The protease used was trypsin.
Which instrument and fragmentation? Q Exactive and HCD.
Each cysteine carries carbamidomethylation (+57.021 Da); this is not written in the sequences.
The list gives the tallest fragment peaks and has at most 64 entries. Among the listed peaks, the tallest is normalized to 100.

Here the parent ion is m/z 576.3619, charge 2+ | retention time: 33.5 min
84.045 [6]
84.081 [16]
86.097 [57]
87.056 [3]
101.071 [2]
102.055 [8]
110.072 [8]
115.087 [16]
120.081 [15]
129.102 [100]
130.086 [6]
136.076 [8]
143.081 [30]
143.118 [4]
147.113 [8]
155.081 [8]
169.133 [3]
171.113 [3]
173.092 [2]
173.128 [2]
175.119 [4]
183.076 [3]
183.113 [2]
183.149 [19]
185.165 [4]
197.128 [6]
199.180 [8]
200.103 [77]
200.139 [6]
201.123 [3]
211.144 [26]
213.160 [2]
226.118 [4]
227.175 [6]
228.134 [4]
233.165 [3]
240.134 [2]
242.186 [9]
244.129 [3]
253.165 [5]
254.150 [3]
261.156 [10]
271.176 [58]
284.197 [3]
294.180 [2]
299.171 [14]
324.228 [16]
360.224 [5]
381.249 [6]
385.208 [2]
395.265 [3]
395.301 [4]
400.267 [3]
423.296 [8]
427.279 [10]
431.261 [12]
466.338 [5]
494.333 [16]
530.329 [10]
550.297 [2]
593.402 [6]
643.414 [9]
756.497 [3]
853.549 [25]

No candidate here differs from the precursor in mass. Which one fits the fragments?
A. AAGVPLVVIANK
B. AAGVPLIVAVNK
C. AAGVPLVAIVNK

Which one? B, AAGVPLIVAVNK. Tally of matched b and y ions: 9 for A, 12 for B and 10 for C.

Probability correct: 99%
Matched peaks:
* 129.102 = y1-H2O
* 200.103 = b3
* 271.176 = a4
* 86.097 = immonium L/I
* 143.081 = b2
* 211.144 = PL internal
* 853.549 = y8
* 183.149 = PL-CO internal
* 324.228 = PLI internal
* 115.087 = a2
* 494.333 = PLIVA internal
* 84.081 = immonium K-NH3
* 299.171 = b4
* 431.261 = y4
* 427.279 = y8(2+)
* 261.156 = y2
* 530.329 = y5
* 643.414 = y6
* 199.180 = LI-CO internal
* 423.296 = VPLI internal
* 147.113 = y1
* 130.086 = y1-NH3
* 197.128 = VP internal
* 593.402 = PLIVAV internal
* 227.175 = LI internal
* 360.224 = y3
* 228.134 = AGV internal
* 185.165 = IV-CO internal
* 143.118 = VA-CO internal
* 284.197 = IVA internal
* 171.113 = VA internal
* 254.150 = GVP internal
* 169.133 = VP-CO internal
* 756.497 = y7
* 244.129 = y2-NH3
* 87.056 = immonium N
* 213.160 = IV internal